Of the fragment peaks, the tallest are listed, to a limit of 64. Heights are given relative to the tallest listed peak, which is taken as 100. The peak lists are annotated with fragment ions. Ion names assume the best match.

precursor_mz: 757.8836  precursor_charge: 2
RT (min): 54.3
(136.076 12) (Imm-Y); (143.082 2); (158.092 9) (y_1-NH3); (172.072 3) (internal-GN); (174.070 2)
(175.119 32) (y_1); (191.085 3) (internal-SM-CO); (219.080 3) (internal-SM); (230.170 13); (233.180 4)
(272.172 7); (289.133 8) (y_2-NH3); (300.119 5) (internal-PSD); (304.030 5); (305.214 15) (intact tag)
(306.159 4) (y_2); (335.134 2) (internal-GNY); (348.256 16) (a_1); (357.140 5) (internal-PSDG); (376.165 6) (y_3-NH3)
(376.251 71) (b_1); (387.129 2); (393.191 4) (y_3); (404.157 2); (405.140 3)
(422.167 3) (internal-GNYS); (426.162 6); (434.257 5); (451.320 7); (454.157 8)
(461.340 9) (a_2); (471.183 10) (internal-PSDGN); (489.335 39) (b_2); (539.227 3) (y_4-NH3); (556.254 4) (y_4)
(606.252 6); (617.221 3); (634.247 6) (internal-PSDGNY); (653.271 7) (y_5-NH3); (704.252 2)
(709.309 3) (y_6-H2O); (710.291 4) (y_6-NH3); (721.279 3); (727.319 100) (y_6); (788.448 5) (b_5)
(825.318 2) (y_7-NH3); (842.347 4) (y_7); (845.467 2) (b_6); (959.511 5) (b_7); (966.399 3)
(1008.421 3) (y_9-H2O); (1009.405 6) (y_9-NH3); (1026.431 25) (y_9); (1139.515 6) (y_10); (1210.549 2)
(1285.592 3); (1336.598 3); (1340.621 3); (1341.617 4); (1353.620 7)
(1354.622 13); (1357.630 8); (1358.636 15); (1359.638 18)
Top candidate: [TMTpro]-AIPSDGNYSMR - 99%
Precursor error: +0.4 ppm
Cleavages seen: 9 of 10
Residues whose order the peaks leave open: P3-S4

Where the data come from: The analysed material came from Rattus norvegicus. Conditions of this sample: strain: Wistar (RjHan:WI), male; material: liver; fraction: 2. Enzyme used for proteolysis: trypsin. Mass spectrometer Q Exactive HF, fragmentation HCD.